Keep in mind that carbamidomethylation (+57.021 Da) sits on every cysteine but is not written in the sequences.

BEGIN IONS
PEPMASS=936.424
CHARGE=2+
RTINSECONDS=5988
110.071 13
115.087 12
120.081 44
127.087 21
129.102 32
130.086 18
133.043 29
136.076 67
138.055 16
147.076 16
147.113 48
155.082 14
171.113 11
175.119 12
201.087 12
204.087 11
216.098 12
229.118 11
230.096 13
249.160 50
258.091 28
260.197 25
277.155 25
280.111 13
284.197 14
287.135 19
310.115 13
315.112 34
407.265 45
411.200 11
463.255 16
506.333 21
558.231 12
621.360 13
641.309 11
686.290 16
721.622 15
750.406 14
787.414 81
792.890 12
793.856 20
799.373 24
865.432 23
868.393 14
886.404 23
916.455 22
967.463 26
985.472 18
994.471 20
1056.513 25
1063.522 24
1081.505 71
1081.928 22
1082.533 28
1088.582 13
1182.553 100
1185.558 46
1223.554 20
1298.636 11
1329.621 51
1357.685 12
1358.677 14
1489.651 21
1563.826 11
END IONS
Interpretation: LDGPCFTSEDEDVFLK (confidence 99%)
Calculated mass: 1870.8295 Da | Intensity explained: 41% | Backbone bonds with an ion: 14 of 15 | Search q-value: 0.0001 | Organism: Bos taurus | Measured neutral mass: 1870.833 Da
Marked peaks: y10 at 1182.553 | y9 at 1081.505 | y11 at 1329.621 | y1 at 147.113 | y3 at 407.265 | imm. F at 120.081 | int. GPC at 315.112 | y1-H2O at 129.102 | imm. C(cam) at 133.043 | y2 at 260.197 | y7 at 865.432 | y12 at 1489.651 | y4 at 506.333 | y13(2+) at 793.856 | y8 at 994.471 | y1-NH3 at 130.086 | y6 at 750.406 | y5 at 621.360 | b2 at 229.118

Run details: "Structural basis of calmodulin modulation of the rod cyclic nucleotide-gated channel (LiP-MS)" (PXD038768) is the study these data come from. Biological source: Bos taurus. The sample: material: rod outer segment membranes. The digesting enzyme was trypsin. The spectra come from Orbitrap Exploris 480, and fragmentation was by HCD.